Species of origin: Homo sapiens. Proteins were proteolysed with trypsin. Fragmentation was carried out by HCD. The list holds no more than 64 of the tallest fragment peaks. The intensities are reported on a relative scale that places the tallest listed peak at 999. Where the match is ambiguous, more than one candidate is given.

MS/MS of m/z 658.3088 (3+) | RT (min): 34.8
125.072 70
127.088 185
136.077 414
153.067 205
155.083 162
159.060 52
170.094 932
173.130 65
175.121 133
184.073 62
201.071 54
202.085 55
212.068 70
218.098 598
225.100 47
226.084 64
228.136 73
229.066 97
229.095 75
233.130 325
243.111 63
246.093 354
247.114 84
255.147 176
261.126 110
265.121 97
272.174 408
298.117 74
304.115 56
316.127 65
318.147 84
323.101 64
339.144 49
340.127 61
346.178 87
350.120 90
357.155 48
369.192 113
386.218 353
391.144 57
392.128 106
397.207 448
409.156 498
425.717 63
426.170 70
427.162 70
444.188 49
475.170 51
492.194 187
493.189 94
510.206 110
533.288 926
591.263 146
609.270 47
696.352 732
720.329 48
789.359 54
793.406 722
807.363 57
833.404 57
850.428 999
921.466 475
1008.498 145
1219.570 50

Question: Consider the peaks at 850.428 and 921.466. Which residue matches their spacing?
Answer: Spacing 71.038 -> alanine (A), residue mass 71.037.

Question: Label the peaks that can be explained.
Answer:
175.121 → y1
272.174 → y2
386.218 → y3
533.288 → y4
696.352 → y5
793.406 → y6
397.207 → y6^2+
850.428 → y7
425.717 → y7^2+
921.466 → y8
1008.498 → y9
246.093 → b2
409.156 → b3
510.206 → b4
609.270 → b5
255.147 → y2-17
369.192 → y3-17
833.404 → y7-17
1219.570 → y11-17
229.066 → b2-17
391.144 → b3-18
392.128 → b3-17
492.194 → b4-18
591.263 → b5-18
218.098 → a2
127.088 → internal GP-28
155.083 → internal GP
184.073 → internal NS-18
202.085 → internal NS
228.136 → internal VQ
229.095 → internal NN
233.130 → internal PY-28
243.111 → internal QN
261.126 → internal PY
265.121 → internal YT
298.117 → internal NNS-18
316.127 → internal NNS
318.147 → internal GPY
357.155 → internal QNN
444.188 → internal QNNS
136.077 → imm Y

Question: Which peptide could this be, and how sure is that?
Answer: NMYTVQNNSAGPYFNPR
Est. probability: 0.99
Other possibilities: none found